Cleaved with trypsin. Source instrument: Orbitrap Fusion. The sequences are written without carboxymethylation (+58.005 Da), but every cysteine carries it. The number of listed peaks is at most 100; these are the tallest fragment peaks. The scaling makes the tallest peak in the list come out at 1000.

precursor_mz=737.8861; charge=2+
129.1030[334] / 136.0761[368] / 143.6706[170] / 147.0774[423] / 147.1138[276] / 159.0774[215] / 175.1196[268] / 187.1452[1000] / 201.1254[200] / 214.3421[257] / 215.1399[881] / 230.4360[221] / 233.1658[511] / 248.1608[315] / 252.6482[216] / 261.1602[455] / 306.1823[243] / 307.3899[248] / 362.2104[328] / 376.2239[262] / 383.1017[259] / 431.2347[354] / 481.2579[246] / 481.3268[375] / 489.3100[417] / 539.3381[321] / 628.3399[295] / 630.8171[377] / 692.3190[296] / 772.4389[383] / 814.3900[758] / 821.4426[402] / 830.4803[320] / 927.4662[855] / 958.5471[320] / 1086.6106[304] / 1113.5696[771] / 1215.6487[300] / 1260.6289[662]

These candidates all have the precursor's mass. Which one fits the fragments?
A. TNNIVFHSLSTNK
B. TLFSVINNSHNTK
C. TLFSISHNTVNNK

The answer is B. Matched b and y ion counts: 4 for A, 9 for B and 7 for C.

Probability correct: 99%
Labelled peaks:
m/z 129.1030: y1-H2O
m/z 147.1138: y1
m/z 187.1452: a2
m/z 215.1399: b2
m/z 233.1658: LF-CO internal
m/z 248.1608: y2
m/z 261.1602: LF internal
m/z 362.2104: b3
m/z 431.2347: b4-H2O
m/z 481.2579: y4-H2O
m/z 630.8171: y11(2+)
m/z 814.3900: y7
m/z 927.4662: y8
m/z 1113.5696: b10
m/z 1260.6289: y11